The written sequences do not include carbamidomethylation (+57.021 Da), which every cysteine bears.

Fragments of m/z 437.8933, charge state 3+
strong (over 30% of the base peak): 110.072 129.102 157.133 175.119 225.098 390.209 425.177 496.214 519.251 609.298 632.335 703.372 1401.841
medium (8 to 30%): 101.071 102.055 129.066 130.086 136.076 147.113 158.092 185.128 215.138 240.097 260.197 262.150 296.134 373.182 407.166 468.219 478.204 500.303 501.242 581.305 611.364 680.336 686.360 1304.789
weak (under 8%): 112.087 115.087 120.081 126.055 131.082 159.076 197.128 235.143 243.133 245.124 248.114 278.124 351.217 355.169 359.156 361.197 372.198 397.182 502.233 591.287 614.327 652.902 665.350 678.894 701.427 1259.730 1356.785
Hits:
1) HSAEAIALEQSR: 99%
Modified residues: none
Formula: C54H90N18O20
Error: +0.1 ppm
Share of listed intensity explained: 75%
Bond coverage: 10 of 11
Protein: Histone-lysine N-methyltransferase EHMT2 (EHMT2, Q96KQ7)
Protein positions: 1177-1188
Protein's organism: Homo sapiens
Order taken from the database: H1-S2
Peaks accounted for:
101.071: immonium Q
102.055: immonium E
110.072: immonium H
112.087: immonium R-NH3
131.082: SA-CO internal
157.133: AI-CO internal
158.092: y1-NH3
159.076: SA internal
175.119: y1
185.128: AI internal
215.138: LE-CO internal
225.098: b2
243.133: LE internal
245.124: y2-NH3
262.150: y2
278.124: b3-H2O
296.134: b3
359.156: SAEA internal
372.198: y3-H2O
373.182: y3-NH3
390.209: y3
397.182: a4
407.166: b4-H2O
425.177: b4
468.219: a5
478.204: b5-H2O
496.214: b5
501.242: y4-H2O
519.251: y4
581.305: a6
591.287: b6-H2O
609.298: b6
614.327: y5-H2O
632.335: y5
680.336: b7
703.372: y6

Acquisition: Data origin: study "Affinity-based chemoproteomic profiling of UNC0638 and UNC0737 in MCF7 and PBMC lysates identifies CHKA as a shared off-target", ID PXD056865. Sample origin: Homo sapiens. The sample: strain: MCF7; material: whole cell lysate; extract: affinity pull-down on immobilised UNC0965 (biotinylated UNC0638). Proteolysis: trypsin. Tandem mass spectra were obtained on Q Exactive. Fragment m/z values are singly charged equivalents where a charge could be assigned, and as recorded otherwise.